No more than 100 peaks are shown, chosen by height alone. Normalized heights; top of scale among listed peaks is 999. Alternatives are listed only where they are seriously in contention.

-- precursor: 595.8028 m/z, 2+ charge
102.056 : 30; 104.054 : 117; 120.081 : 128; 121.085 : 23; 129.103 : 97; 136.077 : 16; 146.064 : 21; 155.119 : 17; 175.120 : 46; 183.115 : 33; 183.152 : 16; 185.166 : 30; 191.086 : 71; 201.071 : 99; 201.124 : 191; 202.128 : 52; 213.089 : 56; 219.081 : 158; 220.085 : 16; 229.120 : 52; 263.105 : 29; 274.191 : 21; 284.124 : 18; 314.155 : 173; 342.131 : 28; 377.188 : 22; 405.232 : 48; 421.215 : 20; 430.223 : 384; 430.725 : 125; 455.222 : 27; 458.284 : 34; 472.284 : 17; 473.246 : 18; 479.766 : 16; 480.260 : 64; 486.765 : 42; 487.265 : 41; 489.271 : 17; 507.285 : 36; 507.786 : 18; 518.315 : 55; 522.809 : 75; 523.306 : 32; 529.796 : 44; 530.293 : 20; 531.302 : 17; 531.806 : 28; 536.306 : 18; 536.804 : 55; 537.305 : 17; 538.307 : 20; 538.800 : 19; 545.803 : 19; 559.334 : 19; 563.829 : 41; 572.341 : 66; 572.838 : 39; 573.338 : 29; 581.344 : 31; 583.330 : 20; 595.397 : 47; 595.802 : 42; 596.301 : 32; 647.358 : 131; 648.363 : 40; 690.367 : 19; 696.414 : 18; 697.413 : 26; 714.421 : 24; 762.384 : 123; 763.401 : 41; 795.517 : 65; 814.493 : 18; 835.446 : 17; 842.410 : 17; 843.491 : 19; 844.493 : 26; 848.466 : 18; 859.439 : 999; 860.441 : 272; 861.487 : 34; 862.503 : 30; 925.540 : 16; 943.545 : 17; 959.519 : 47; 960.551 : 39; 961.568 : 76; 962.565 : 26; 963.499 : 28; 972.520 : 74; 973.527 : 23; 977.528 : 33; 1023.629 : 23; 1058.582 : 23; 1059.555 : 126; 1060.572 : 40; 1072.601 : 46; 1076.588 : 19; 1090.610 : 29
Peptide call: MSLPDELMVR (99%)
Explained intensity: 63%; Bond coverage: 9 of 9; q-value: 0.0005; From protein: Tyrosine--tRNA ligase (tyrS, A0A1M6F513); Residues: 253-262; Measured neutral mass: 1189.591 Da; Peptide ends: one end was not made by the enzyme; Residues the ladder does not order: none
Fragment ions: 102.056 imm. E, 104.054 imm. M, 175.120 y1, 183.115 SL-H2O internal, 191.086 a2, 201.071 b2-H2O, 201.124 SL internal, 202.128 SL internal 13C, 213.089 PD internal, 219.081 b2, 220.085 b2 13C, 274.191 y2, 314.155 b3-H2O, 342.131 PDE internal, 405.232 y3, 421.215 y7-H2O++, 430.223 y7++, 430.725 y7++ 13C, 473.246 ELMV internal, 486.765 y8++, 487.265 y8++ 13C, 518.315 y4, 595.802 prec++, 596.301 prec++ 13C, 647.358 y5, 648.363 y5 13C, 762.384 y6, 842.410 y7-NH3, 859.439 y7, 860.441 y7 13C, 972.520 y8, 973.527 y8 13C, 1059.555 y9

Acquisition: Sample origin: Desulfofundulus sp. TPOSR. The sample: strain: TPOSR (DSM 110707); genome: GCF_011393055.1; material: cells; treatment: methanol (20 mM) as electron donor; time: mid-exponential phase. Proteolysis: trypsin. Fragmentation was carried out by HCD, with Orbitrap Exploris 480 as the instrument.